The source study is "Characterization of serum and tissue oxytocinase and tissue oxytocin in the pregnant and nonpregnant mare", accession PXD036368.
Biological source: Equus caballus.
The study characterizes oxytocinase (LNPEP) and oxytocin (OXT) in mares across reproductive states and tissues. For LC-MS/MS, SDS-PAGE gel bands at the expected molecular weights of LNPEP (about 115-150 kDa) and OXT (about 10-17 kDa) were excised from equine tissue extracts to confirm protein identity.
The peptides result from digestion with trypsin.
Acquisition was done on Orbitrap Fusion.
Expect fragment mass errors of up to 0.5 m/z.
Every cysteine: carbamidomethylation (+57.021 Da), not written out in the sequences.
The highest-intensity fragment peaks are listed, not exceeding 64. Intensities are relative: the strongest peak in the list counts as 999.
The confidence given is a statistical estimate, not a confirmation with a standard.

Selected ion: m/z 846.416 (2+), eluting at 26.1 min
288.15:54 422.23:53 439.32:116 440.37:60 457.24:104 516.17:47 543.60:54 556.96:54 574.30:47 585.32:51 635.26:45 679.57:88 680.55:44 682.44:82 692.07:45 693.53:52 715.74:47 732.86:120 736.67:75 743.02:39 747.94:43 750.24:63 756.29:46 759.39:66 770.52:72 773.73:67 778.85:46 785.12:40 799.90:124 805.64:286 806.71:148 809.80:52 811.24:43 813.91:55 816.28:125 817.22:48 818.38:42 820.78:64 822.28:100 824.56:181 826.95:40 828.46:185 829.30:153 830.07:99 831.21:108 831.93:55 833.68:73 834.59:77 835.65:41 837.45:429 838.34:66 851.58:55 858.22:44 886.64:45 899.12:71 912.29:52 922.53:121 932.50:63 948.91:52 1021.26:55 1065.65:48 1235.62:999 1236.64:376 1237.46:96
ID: LNTQPSEADYAVDIR (prob. 99%)
Chemical formula: C72H114N20O27
Calculated mass: 1690.8162 Da
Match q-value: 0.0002
Labelled peaks: 288.15 = y2; 851.58 = y7; 922.53 = y8; 1235.62 = y11; 682.44 = y12^2; 732.86 = y13^2; 457.24 = b4; 770.52 = b7; 439.32 = b4-H2O; 824.56 = b8-NH3; 837.45 = precursor-H2O^2; 1236.64 = y11 isotope